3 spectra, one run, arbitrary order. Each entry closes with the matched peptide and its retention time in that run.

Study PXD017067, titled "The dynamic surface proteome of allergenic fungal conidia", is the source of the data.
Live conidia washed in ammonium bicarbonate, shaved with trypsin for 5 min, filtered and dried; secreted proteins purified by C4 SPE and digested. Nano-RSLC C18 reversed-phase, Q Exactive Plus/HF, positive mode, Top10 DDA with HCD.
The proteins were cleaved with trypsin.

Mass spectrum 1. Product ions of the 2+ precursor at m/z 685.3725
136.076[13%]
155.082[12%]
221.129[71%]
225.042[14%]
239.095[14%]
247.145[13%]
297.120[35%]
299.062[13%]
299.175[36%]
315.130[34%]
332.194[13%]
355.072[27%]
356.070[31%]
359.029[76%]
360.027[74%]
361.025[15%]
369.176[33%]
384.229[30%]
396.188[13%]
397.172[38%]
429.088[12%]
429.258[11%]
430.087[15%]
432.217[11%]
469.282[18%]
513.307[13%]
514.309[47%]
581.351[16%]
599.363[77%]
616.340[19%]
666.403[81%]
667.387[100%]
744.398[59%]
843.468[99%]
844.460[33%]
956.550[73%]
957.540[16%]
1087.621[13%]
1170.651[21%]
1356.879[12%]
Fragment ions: y3 (432.217), y5 (616.340), y6 (744.398), y7 (843.468), y8 (956.550), y10 (1170.651), b3 (315.130), b3-H2O (297.120), b4-H2O (396.188), b4-NH3 (397.172)
Interpretation: QADVIVQAIRQE
Confidence: almost certain
tR = 39.4 min

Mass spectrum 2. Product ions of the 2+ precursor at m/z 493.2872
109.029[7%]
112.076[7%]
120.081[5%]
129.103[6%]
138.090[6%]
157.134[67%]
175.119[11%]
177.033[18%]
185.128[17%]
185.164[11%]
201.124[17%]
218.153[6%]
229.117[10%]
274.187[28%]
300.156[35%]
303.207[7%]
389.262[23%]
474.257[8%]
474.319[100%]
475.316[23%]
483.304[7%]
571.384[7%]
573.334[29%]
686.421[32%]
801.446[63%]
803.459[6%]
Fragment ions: y1 (175.119), y2 (274.187), y5 (573.334), y6 (686.421), y7 (801.446), b2 (185.128), b3 (300.156), a2 (157.134), LD-CO internal (201.124), LD internal (229.117)
Interpretation: ALDLVAEVR
Confidence: almost certain
tR = 38.7 min

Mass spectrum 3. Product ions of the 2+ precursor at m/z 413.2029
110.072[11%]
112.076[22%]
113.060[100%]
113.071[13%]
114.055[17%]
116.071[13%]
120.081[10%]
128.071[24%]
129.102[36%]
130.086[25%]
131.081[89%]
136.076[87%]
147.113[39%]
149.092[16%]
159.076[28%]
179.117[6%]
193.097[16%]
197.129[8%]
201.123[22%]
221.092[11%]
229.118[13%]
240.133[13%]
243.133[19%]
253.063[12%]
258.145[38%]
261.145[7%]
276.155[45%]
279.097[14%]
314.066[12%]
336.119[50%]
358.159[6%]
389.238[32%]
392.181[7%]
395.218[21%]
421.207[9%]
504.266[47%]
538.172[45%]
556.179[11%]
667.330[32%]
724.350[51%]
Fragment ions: y1 (147.113), y2 (276.155), y3 (389.238), y4 (504.266), y5 (667.330), y6 (724.350), b2 (159.076), y1-H2O (129.102), y1-NH3 (130.086), y2-H2O (258.145), a2 (131.081), GY-CO internal (193.097), DI-CO internal (201.123), GY internal (221.092), DI internal (229.118), IE internal (243.133), YD internal (279.097), GYD internal (336.119), DIE internal (358.159), YDI internal (392.181), imm. Y (136.076)
Interpretation: TGYDIEK
Confidence: almost certain
tR = 11.9 min